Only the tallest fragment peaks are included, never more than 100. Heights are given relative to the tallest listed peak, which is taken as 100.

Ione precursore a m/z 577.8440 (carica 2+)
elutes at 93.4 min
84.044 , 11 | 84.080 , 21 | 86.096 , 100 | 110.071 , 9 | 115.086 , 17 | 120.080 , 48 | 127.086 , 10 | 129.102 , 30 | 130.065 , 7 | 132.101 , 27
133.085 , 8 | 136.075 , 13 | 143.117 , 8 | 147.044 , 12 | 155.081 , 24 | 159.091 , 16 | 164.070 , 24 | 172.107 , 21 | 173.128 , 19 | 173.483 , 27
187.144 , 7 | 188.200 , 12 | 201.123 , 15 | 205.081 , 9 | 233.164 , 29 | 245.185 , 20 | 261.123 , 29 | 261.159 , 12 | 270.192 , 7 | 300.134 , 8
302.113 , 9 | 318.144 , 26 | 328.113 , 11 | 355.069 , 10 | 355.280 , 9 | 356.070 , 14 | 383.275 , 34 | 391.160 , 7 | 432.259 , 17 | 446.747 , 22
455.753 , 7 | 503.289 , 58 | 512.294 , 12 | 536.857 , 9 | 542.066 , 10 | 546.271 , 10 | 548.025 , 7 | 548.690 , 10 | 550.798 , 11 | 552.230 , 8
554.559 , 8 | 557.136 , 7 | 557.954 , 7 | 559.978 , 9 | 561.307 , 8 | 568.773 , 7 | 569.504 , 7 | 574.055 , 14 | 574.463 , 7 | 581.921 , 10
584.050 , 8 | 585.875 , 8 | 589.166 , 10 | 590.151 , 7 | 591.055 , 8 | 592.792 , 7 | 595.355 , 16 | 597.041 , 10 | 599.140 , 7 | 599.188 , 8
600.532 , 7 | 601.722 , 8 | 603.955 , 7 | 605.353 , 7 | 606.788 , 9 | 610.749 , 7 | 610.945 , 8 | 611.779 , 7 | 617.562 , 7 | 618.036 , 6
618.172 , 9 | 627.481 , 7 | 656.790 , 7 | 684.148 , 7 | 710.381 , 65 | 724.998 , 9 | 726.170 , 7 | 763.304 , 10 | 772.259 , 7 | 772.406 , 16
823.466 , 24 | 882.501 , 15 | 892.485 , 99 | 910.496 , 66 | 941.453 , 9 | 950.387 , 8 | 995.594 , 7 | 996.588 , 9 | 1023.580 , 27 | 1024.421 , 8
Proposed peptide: RLIPDDLSLL
How sure: confident, 99%
Formula: C52H91N13O16; Calculated mass: 1153.6707 Da; Error: +2.4 ppm; Bond coverage: 7 of 9; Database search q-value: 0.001; From protein: NFATC2-interacting protein (NFATC2IP, Q8NCF5); Taxon: Homo sapiens; Residues whose order the peaks leave open: R1-L2, P4-D5
Fragment annotation: 86.096 [immonium L/I], 132.101 [y1], 245.185 [y2], 270.192 [b2], 328.113 [internal-PDD], 355.280 [a3], 383.275 [b3], 446.747 [b8-H2O^2+], 455.753 [b8^2+], 503.289 [b9-H2O^2+], 512.294 [b9^2+], 595.355 [b5], 710.381 [b6], 772.406 [y7], 823.466 [b7], 882.501 [a8], 892.485 [b8-H2O], 910.496 [b8], 1023.580 [b9]

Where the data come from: The sample material stems from Homo sapiens. Sample conditions: run type: fraction series; strain: SK-N-MC expressing HLA-A*02:01; material: cells; health: Ewing sarcoma; treatment: interferon gamma; dose: 100 IU/mL; time: 24 h; extract: HLA class I peptides (bb7.2 immunoprecipitation); fraction: 4. Keep in mind that nobody digested this sample with a protease before measuring it. Mass spectrometer Orbitrap Fusion, fragmentation HCD.